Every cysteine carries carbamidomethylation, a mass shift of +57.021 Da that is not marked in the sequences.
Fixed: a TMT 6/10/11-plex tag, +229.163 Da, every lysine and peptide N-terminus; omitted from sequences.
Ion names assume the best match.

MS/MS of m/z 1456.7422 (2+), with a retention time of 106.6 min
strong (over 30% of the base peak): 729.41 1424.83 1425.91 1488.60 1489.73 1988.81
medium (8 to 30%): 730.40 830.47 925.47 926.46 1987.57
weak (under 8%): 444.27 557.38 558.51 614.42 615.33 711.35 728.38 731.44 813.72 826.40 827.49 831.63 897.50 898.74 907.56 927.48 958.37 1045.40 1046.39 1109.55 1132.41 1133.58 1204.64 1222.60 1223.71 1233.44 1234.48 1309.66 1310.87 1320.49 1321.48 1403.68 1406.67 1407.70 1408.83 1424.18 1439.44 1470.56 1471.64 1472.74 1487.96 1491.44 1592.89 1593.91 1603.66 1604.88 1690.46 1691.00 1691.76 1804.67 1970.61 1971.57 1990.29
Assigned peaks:
b3	557.38
b3 13C	558.51
b4	614.42
b4 13C	615.33
b5-H2O	711.35
b5	729.41
b5 13C	730.40
b6	826.40
b6 13C	827.49
y8	830.47
y8 13C	831.63
a7	897.50
b7-H2O	907.56
b7	925.47
b7 13C	926.46
y9	958.37
y10	1045.40
y10 13C	1046.39
y11	1132.41
b10-H2O	1204.64
b10	1222.60
b10 13C	1223.71
y12	1233.44
y13	1320.49
b12-H2O	1406.67
b12-NH3	1407.70
b12-NH3 13C	1408.83
b12	1424.83
y15-H2O	1470.56
y15-NH3	1471.64
y15-NH3 13C	1472.74
y15	1488.60
b14	1592.89
b14 13C	1593.91
y16	1603.66
y20	1987.57
Peptide: TLLGDPVPSLSDPASTSSQPGSQSQAR
Reliability: 99%
Could also be: nothing close
Chemical formula: C119[13C]4H203N34[15N]O46
Precursor error: -0.9 ppm
Bond coverage: 14 of 26
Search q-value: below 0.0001
Protein match: Arf-GAP domain and FG repeat-containing protein 2 (Agfg2, Q80WC7)
Organism: Mus musculus
Measured neutral mass: 2911.470 Da
Order not shown by the fragments: T1-L3, P8-L10, P13-A14, P20-R27

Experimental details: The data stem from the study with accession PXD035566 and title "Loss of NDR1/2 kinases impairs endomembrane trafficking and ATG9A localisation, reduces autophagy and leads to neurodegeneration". Origin (species): Mus musculus. Hippocampus lysis, trypsin digestion, TMT 10-plex labelling, pooling, C18 cleanup, sequential TiO2/Fe-NTA phosphoenrichment (flow-through for total proteome), high-pH reversed-phase fractionation; DDA on Orbitrap Eclipse with HCD MS2 or SPS MS3. Digestion enzyme: trypsin. Measured on Orbitrap Eclipse (CID). Fragment m/z values are accurate only to about 0.5.